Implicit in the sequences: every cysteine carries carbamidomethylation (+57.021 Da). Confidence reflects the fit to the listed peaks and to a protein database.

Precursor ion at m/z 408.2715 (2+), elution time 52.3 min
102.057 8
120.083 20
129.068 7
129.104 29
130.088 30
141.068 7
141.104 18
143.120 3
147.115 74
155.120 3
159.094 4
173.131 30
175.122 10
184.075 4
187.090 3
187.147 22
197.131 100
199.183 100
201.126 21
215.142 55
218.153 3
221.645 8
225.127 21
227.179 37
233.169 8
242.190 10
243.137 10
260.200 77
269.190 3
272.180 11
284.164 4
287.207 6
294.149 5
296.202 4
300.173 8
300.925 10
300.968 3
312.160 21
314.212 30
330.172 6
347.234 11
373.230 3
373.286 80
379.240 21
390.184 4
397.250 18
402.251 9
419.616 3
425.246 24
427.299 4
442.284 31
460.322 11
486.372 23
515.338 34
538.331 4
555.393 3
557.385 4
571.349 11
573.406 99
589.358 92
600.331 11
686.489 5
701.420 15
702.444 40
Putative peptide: ELSLLLK
Match confidence: near certain
Mods: none; Chemical formula: C38H70N8O11; Calculated monoisotopic mass: 814.5164 Da; Precursor error: +14.7 ppm; Intensity explained: 45%; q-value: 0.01; Protein: ATP synthase subunit alpha (atpA, A0A1D2K0N9); Location: 272-278; Taxon: Brochothrix thermosphacta; Order not fixed by the main ion series: none
Ions assigned: 102.057 a1; 129.104 y1-H2O; 130.088 y1-NH3; 147.115 y1; 215.142 a2; 225.127 b2-H2O; 242.190 y2-H2O; 243.137 b2; 260.200 y2; 287.207 y5++; 296.202 int. LSL-H2O; 312.160 b3-H2O; 314.212 int. LSL; 330.172 b3; 373.286 y3; 425.246 b4-H2O; 427.299 int. LSLL; 486.372 y4; 538.331 b5-H2O; 555.393 y5-H2O; 573.406 y5; 686.489 y6

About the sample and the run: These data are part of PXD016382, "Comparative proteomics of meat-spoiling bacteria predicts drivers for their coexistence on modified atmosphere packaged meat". Recorded for this sample: material: bacterial cells; medium: meat simulation medium; time: exponential growth phase. The proteins were cleaved with trypsin. The peptide ions were fragmented by HCD; the mass spectrometer was Q Exactive HF-X.